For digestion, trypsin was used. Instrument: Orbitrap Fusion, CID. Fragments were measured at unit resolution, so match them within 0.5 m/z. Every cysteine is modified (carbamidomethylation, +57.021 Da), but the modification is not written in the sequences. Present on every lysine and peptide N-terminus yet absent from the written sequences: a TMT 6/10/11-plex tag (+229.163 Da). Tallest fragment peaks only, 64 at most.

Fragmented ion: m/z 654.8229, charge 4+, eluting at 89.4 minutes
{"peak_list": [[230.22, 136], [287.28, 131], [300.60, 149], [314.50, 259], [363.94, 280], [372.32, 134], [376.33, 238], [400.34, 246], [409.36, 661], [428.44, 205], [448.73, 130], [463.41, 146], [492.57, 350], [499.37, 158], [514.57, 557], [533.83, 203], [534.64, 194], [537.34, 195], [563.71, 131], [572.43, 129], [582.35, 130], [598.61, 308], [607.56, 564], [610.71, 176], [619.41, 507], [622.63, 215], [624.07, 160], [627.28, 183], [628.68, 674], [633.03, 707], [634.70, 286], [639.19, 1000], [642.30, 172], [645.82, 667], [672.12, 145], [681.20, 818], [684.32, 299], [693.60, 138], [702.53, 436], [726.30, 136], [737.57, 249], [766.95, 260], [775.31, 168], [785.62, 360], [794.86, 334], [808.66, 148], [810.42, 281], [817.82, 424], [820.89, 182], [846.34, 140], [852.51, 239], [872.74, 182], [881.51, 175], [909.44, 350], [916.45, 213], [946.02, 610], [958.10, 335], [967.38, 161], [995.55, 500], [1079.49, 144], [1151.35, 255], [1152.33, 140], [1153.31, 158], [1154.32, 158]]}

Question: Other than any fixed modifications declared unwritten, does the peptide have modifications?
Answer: The answer is yes: oxidation on M1.

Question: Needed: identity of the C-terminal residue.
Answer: Residue: arginine (R).

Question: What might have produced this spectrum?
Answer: M[Oxidation]HIVEQTEFIDDQTFQPHR
Match probability: 0.99

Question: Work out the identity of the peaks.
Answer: b3^2 = 314.50, b4^2 = 363.94, y3 = 409.36, b5^2 = 428.44, b6^2 = 492.57, b2 = 514.57, y4 = 537.34, y9^2 = 572.43, b8^2 = 607.56, y10^2 = 628.68, b9-H2O^2 = 672.12, b9^2 = 681.20, y5 = 684.32, y11^2 = 702.53, b10^2 = 737.57, y12^2 = 766.95, y6 = 785.62, b11^2 = 794.86, y13^2 = 817.82, b12^2 = 852.51, y14^2 = 881.51, b13^2 = 916.45, y15^2 = 946.02, b14-H2O^2 = 958.10, b14^2 = 967.38, y16^2 = 995.55, b17^2 = 1153.31

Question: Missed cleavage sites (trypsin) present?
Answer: It has none.